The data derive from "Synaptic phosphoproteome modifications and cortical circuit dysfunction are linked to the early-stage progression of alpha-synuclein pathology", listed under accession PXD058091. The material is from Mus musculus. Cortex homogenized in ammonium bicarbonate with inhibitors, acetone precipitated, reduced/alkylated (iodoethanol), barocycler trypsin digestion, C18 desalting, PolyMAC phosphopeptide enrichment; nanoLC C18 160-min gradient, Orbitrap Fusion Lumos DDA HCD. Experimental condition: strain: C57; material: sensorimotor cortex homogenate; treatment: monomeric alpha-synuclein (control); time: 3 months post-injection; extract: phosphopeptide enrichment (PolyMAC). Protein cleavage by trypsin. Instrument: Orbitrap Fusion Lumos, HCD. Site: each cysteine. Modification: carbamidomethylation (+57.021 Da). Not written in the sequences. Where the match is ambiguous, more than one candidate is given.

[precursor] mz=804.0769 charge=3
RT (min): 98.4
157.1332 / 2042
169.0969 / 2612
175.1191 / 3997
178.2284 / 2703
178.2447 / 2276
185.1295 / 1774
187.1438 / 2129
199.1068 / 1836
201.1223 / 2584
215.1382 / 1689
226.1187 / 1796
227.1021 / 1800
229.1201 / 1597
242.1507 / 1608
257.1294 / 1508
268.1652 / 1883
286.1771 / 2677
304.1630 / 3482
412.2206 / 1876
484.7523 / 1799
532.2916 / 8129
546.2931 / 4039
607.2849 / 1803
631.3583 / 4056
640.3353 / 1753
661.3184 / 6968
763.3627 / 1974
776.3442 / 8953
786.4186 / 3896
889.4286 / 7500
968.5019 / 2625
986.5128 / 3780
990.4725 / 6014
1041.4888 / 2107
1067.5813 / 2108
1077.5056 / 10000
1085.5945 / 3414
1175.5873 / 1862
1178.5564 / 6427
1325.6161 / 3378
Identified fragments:
- y1 +R, 175.1191
- y2 +E, 304.1630
- y4 +LE, 546.2931
- y5 +D, 661.3184
- y6 +D, 776.3442
- y7 +L, 889.4286
- y8 +T, 990.4725
- y9 +S, 1077.5056
- y10 +T, 1178.5564
- y11 +F, 1325.6161
- b2 +IA, 185.1295
- b3 +T, 286.1771
- b9, 986.5128
- b10 +V, 1085.5945
- b3-H2O, 268.1652
- b9-H2O, 968.5019
- b10-H2O, 1067.5813
- a2, 157.1332
- internal TI-CO, 187.1438
- internal EV-CO, 201.1223
- internal TI, 215.1382
- internal EV, 229.1201
- internal IQ, 242.1507
Ranked matches:
#1 IATIQQTTEVFTSTLDDLEER 0.99
Elemental formula: C103H168N26O40; Precursor error: +7.4 ppm; Matched intensity: 67%; Backbone bonds with an ion: 13 of 20; From protein: Gamma-aminobutyric acid type B receptor subunit 1 (Gabbr1, Q9WV18); Protein's organism: Mus musculus; Precursor neutral mass: 2409.209 Da; Residues the ladder does not order: I1-A2, I4-E9, L18-E19